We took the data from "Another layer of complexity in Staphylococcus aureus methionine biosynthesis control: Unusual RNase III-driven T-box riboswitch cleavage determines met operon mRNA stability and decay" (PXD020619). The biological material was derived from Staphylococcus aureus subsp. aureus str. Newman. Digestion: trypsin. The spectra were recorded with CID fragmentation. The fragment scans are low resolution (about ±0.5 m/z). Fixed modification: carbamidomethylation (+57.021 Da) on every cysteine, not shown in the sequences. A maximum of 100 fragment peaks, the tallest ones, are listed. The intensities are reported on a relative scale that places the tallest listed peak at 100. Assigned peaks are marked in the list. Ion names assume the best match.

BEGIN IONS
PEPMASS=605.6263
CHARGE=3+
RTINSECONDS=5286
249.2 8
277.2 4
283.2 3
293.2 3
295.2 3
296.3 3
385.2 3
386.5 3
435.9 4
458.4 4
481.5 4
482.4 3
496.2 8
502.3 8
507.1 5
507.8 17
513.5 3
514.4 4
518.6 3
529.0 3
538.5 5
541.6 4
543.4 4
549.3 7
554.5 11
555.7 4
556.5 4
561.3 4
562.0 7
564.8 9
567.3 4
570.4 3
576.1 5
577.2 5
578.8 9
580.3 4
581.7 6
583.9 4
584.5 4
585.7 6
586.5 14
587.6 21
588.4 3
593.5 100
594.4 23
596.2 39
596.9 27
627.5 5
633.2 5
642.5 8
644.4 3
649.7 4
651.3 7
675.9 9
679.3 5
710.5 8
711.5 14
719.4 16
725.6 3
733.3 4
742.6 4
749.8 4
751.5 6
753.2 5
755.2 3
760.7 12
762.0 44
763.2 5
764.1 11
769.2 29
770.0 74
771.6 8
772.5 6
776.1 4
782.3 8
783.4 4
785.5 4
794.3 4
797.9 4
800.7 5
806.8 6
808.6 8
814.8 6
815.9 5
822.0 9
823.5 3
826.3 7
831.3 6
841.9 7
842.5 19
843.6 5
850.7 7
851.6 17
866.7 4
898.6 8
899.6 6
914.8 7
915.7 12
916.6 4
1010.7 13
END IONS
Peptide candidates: no confident match
Measured neutral mass: 1813.857 Da